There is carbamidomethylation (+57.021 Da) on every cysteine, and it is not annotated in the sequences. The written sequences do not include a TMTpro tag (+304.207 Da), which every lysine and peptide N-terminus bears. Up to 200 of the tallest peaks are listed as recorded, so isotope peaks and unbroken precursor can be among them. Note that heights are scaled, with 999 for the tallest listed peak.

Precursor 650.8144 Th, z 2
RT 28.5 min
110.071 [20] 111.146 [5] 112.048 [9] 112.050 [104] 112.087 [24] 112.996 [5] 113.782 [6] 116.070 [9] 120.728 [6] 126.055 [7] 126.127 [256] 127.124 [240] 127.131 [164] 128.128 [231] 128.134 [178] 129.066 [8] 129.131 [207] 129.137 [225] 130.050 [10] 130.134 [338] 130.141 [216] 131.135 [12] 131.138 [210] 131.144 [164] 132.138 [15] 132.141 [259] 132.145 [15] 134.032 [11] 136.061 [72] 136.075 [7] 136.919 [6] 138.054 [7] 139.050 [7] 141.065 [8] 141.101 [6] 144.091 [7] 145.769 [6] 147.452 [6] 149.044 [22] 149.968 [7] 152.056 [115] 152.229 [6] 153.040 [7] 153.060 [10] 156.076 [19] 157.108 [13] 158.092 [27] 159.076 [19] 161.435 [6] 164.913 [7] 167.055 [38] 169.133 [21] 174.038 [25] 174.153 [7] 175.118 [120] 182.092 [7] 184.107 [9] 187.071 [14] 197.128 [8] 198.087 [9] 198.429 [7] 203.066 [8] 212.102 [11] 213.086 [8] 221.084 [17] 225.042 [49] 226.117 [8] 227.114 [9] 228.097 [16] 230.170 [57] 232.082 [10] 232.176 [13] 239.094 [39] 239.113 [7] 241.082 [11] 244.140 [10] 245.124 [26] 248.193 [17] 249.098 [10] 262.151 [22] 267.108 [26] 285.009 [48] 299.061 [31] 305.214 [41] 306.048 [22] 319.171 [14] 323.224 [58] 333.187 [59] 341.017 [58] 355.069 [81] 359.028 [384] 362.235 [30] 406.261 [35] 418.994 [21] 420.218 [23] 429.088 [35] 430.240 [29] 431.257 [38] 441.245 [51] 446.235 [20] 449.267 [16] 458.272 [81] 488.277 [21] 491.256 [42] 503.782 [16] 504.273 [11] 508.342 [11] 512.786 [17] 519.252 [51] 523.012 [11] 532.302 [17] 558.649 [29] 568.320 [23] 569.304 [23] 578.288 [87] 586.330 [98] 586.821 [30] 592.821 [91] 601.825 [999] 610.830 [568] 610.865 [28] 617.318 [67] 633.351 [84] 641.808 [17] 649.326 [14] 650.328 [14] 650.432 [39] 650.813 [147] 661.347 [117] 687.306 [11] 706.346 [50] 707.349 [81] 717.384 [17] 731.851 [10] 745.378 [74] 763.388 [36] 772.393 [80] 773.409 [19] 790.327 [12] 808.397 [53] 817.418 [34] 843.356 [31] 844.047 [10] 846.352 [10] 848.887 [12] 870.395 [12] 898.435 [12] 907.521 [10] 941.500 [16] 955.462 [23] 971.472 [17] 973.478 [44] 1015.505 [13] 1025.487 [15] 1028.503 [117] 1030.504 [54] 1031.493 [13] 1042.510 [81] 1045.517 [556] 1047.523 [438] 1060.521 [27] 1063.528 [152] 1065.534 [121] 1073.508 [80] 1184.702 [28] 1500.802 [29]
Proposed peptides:
#1 GS[Phospho]GEQPVSR (0.99)
Calculated mass: 1299.6145 Da | Share of listed intensity explained: 47% | Bond coverage: 6 of 8 | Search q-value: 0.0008 | Source protein: Sushi domain containing 5 (Susd5, G3UW60) | Position in protein: 100-108 | Observed mass: 1299.614 Da | Stretches of unproven order: G3-E4, P6-V7
Annotation:
601.825 → parent-H3PO4++
130.134 → reporter
132.141 → reporter
126.127 → reporter
127.124 → reporter
128.128 → reporter
129.137 → reporter
130.141 → reporter
131.138 → reporter
129.131 → reporter
128.134 → reporter
127.131 → reporter
131.144 → reporter
650.813 → parent++
175.118 → y1
586.330 → y5
458.272 → y4
772.393 → y7
745.378 → b5-H3PO4
617.318 → b4-H3PO4
441.245 → y4-NH3
305.214 → intact tag
431.257 → b2-H3PO4
843.356 → b5
362.235 → b1
158.092 → y1-NH3
245.124 → y2-NH3
112.087 → immonium R-NH3
569.304 → y5-NH3
568.320 → y5-H2O
262.151 → y2
488.277 → b3-H3PO4
641.808 → parent-H2O++
941.500 → b7-H3PO4
132.145 → reporter
132.138 → reporter
157.108 → y1-H2O
131.135 → reporter
244.140 → y2-H2O

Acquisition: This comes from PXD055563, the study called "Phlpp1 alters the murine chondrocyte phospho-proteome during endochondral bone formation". The sample under study is from Mus musculus. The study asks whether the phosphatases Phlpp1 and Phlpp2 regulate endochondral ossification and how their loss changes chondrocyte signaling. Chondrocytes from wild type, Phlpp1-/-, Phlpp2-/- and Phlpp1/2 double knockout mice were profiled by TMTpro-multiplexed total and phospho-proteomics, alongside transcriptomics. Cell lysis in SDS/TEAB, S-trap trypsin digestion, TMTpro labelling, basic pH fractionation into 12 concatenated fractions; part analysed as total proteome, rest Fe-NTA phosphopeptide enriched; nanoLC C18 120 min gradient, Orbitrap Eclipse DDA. Sample details: material: chondrocytes; extract: phosphopeptide enriched (Fe-NTA); fraction: 02. Cleavage enzyme: trypsin.